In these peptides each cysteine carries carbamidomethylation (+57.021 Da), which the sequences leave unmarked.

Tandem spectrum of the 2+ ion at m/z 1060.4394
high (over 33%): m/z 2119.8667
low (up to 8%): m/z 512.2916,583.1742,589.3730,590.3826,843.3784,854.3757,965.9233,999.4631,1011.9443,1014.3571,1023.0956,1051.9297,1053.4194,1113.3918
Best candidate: HAMY(+79.97)CNGLMEEDTVLTR
Confidence: tentative
Peaks accounted for: b4 583.17 | y5 589.37 | precursor-17^2 1051.93 | precursor 2119.87

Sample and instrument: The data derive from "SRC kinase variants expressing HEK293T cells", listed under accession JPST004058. The sample under study is from Homo sapiens. Sample conditions: strain: HEK293T; material: cell lysate; extract: TiO2 phosphopeptide enrichment. The protease used was trypsin.